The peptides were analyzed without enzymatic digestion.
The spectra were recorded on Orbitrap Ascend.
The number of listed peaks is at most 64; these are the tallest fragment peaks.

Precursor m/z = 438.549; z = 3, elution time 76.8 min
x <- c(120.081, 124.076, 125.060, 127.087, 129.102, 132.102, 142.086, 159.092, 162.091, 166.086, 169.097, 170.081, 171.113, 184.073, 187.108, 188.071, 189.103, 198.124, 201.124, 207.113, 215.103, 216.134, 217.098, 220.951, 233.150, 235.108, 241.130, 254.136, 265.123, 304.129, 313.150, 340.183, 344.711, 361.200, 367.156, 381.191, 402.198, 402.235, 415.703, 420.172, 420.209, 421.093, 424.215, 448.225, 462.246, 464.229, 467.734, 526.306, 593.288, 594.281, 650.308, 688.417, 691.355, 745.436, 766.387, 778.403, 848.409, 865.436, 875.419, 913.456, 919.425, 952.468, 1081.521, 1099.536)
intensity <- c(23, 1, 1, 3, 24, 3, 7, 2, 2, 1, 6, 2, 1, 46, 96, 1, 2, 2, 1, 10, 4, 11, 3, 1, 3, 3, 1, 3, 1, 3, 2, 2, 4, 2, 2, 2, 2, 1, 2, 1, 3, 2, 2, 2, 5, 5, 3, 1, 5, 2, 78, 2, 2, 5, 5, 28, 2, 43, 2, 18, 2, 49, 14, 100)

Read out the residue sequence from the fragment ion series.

The 3+ precursor at m/z 438.549 corresponds to a neutral mass of 1312.625 Da.

The y series goes from the C-terminus, and its starting value is water plus a proton (19.018):
y2 361.200: +342.182 = a gap that fits R + W (order open)
y3 462.246: +101.046 = T
y4 593.288: +131.042 = M
y5 650.308: +57.020 = G
y6 778.403: +128.095 = K
y7 865.436: +87.033 = S
y8 952.468: +87.032 = S
y9 1099.536: +147.068 = F
Subtracting the last y ion from MH+: 214.10 = a gap that fits D + V (order open)

Sequence with mass gaps: [gap 214.10]FSSKGMT[gap 342.182].

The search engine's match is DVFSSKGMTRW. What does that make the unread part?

Gap 214.10 -> DV (214.095)
Gap 342.182 -> RW (342.180)
Calculated mass 1312.623 Da; observed 1312.625 Da.

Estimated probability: 99%
Marked peaks: imm F (120.08) | imm W (159.09) | a2 (187.11) | internal SK-H2O (198.12) | internal FS-CO (207.11) | b2 (215.10) | internal SK (216.13) | internal FS-H2O (217.10) | internal FS (235.11) | y2 (361.20) | y6-NH3^2+ (381.19) | y7-H2O^2+ (424.22) | y3 (462.25) | y8-H2O^2+ (467.73) | y4 (593.29) | y5 (650.31) | y6 (778.40) | y7-NH3 (848.41) | y7 (865.44) | y8 (952.47) | y9-H2O (1081.52) | y9 (1099.54)